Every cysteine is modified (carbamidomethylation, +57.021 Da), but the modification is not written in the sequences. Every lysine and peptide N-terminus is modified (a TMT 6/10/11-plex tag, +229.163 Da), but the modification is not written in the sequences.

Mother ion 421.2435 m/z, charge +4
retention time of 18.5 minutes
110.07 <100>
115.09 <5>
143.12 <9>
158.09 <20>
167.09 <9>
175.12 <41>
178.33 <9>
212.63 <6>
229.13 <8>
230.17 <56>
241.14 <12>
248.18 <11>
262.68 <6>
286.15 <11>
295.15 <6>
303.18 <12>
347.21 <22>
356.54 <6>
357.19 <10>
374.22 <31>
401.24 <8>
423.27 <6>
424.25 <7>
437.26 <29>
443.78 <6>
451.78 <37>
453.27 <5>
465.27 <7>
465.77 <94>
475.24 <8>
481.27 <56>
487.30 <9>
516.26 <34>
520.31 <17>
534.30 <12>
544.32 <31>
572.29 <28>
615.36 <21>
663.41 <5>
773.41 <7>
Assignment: NGDKGHAGLAGAR, confident, 99%
PTMs: only the fixed ones | Formula: C65[13C]8H122N22[15N]2O21 | Precursor error: +1.4 ppm | Neutral mass: 1680.945 Da | Residues the ladder does not order: N1-G2, G11-A12
Peaks accounted for:
110.07: imm. H
158.09: y1-NH3
175.12: y1
229.13: y2-NH3
230.17: intact tag
286.15: y3-NH3
303.18: y3
356.54: b6^3+
357.19: y4-NH3
374.22: y4
401.24: b2
437.26: b4^2+
465.77: b5^2+
487.30: y5
516.26: b3
534.30: b6^2+
544.32: y6
615.36: y7

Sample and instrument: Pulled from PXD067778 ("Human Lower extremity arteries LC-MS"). Derived from Homo sapiens. Sample details: material: lower extremity artery. Cleavage enzyme: trypsin. Acquisition: HCD on TripleTOF 5600.